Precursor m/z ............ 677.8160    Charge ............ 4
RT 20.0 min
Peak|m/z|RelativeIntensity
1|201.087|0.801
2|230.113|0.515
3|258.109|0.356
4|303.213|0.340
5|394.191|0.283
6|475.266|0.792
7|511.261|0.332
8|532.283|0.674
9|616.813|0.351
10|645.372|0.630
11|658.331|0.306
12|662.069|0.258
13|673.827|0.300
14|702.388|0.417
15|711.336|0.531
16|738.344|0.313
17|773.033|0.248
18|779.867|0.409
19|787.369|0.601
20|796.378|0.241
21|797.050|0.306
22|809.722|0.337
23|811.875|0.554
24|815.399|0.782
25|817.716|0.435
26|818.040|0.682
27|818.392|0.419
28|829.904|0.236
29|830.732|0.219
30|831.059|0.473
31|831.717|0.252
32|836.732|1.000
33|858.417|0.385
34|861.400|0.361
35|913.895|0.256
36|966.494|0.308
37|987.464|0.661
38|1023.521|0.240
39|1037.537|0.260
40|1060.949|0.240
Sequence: AEPRQEFEVM(ox)EDHAGTYGLGD(cam)RK (confidence 35%) / AEPRQEFEVM(ox)ED(cam)HAGTYGLGDRK (confidence 25%) / AEPRQEFEVM(ox)EDH(cam)AGTYGLGDRK (confidence 25%)
Too few site-determining ions to place the modification firmly.
Organism: Homo sapiens
Observed mass: 2707.235 Da
Explained peaks, assuming the first:
* 201.087 = b2
* 230.113 = AGT internal
* 258.109 = QE internal
* 303.213 = y2
* 475.266 = y3
* 511.261 = EPRQ internal
* 532.283 = y4
* 645.372 = y5
* 658.331 = PRQEF internal
* 673.827 = y12^2
* 702.388 = y6
* 711.336 = b6
* 738.344 = y13^2
* 779.867 = y14-CH4SO^2
* 787.369 = PRQEFE internal
* 811.875 = y14^2
* 836.732 = y21^3
* 858.417 = b7
* 861.400 = y15^2
* 913.895 = b16-NH3^2
* 966.494 = y8
* 987.464 = b8
* 1023.521 = y9

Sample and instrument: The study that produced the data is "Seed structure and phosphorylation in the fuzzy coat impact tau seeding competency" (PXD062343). Source organism: Homo sapiens. Conditions of this sample: treatment: GSK3 beta + SAPK4 (MAPK13) + CK1 delta kinases. The proteins had been digested by trypsin. The instrument was Orbitrap Exploris 480, and the fragmentation method was HCD.